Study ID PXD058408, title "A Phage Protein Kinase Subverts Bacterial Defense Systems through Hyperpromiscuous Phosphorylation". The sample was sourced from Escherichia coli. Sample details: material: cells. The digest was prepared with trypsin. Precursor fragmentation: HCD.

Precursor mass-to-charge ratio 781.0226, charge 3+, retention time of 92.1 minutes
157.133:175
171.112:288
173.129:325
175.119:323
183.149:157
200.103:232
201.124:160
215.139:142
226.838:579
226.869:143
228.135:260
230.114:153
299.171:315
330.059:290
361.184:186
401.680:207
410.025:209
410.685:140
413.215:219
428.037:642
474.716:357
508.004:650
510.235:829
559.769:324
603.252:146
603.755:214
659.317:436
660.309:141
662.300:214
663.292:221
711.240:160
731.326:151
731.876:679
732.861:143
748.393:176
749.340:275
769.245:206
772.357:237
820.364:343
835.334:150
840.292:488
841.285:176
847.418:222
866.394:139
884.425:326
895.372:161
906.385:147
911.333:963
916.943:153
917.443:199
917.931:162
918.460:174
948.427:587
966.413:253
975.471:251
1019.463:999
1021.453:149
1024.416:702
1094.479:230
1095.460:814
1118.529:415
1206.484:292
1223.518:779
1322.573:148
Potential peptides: {"LPSC[Carbamidomethyl]GFSAQAVQALAAC[Glutathione]GER": "likely, 80%", "something unlisted": "unlikely, 20%"}
Observed mass: 2340.046 Da
Explained peaks: 171.112: internal AV, 175.119: y1, 183.149: a2, 200.103: internal AQ, 228.135: internal VQ, 299.171: internal QAV, 361.184: y3, 603.252: y9-H2O²⁺, 603.755: y9-NH3²⁺, 662.300: b6, 731.326: b7-H2O, 749.340: b7, 769.245: y4, 820.364: b8, 840.292: y5, 911.333: y6, 948.427: b9, 1019.463: b10, 1024.416: y7, 1095.460: y8, 1118.529: b11, 1206.484: y9-NH3, 1223.518: y9, 1322.573: y10